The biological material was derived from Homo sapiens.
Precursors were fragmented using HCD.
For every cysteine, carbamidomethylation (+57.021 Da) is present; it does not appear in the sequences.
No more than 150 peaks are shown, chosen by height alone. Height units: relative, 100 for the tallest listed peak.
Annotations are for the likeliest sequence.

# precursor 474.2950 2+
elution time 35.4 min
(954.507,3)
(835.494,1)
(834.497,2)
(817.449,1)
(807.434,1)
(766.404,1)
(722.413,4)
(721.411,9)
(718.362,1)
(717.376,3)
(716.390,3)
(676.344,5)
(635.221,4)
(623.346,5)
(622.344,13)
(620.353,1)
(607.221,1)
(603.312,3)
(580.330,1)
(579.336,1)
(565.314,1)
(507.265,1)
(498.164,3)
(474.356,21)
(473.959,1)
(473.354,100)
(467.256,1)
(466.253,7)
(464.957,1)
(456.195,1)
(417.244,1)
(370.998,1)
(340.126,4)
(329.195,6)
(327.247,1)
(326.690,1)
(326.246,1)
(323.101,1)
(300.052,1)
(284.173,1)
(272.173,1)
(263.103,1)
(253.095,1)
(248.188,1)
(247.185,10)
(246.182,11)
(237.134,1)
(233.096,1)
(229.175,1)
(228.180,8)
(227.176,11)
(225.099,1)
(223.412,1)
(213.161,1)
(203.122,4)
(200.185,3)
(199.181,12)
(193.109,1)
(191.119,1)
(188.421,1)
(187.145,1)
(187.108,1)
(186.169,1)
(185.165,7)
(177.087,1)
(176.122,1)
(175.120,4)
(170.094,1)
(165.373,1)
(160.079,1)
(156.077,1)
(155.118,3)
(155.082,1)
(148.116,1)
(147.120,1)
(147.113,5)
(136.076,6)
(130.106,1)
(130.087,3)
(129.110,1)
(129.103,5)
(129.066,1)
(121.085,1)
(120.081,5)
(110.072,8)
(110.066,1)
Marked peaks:
| m/z | ion |
|---|---|
| 175.120 | y1 +R |
| 272.173 | y2 +P |
| 329.195 | y3 +G |
| 466.253 | y4 +H |
| 622.344 | y6 +GV |
| 721.411 | y7 +V |
| 834.497 | y8 +L |
| 227.176 | b2 +LL |
| 326.246 | b3 +V |
| 199.181 | a2 |
| 155.082 | GP internal |
| 185.165 | LV-CO internal |
| 213.161 | LV internal |
| 237.134 | VH internal |
| 110.072 | imm. H |
| 176.122 | y1 isotope |
| 186.169 | LV-CO internal isotope |
| 200.185 | a2 isotope |
| 467.256 | y4 isotope |
| 623.346 | y6 isotope |
| 722.413 | y7 isotope |
| 835.494 | y8 isotope |
Candidate peptides:
1. LLVGVHGPR [99%]
Mods: none
Chemical formula: C43H74N14O10
Error: +4.4 ppm
Explained intensity: 29%
Backbone bonds with an ion: 7 of 8
Protein match: Filamin-A (FLNA, P21333)
Location: 2590-2598
Protein's organism: Homo sapiens
Precursor neutral mass: 946.575 Da